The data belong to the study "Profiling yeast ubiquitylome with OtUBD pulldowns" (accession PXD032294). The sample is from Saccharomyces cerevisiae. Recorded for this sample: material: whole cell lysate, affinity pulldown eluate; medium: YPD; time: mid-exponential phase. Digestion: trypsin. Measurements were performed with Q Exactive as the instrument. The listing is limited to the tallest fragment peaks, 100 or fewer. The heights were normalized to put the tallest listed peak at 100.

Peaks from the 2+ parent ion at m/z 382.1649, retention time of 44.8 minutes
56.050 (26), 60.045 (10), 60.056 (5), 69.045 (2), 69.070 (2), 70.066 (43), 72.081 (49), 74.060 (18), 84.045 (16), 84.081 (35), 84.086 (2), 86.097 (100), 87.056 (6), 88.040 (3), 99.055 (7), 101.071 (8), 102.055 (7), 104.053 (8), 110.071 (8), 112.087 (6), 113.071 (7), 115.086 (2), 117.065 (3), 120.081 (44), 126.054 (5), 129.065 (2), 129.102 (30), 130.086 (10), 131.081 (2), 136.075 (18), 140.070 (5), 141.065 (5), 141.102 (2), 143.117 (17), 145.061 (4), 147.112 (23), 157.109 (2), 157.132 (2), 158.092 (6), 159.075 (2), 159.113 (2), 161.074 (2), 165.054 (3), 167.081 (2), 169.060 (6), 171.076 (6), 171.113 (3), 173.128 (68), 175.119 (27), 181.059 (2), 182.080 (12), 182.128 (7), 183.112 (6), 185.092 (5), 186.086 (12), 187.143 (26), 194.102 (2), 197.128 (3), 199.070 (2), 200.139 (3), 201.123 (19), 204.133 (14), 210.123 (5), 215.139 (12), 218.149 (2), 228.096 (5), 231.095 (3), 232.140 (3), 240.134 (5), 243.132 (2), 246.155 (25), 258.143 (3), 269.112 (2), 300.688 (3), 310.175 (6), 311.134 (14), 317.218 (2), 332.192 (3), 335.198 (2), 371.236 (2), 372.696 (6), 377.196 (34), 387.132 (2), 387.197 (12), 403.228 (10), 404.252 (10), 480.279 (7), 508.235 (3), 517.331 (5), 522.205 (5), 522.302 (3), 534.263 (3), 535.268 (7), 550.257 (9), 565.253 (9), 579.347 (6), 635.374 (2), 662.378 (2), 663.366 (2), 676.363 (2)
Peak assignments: 175.119 y1 +R | 246.155 y2 +A | 377.196 y3 +M | 508.235 y4 +M | 565.253 y5 +G | 199.070 b2 +[Gln->pyro-Glu]-QS | 387.132 b4 +GM | 157.109 y1-H2O | 158.092 y1-NH3 | 181.059 b2-H2O | 84.045 a1 | 171.076 a2 | 228.096 a3 | 60.045 Imm-S | 101.071 Imm-Q | 104.053 Imm-M | 112.087 Imm-R-NH3
ID: [Gln->pyro-Glu]-QSGMMAR [0.90]
Formula: C29H50N10O10S2 | Error: -0.0 ppm | Bonds covered: 5 of 6 | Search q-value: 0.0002 | Species: Saccharomyces cerevisiae | Neutral mass: 762.315 Da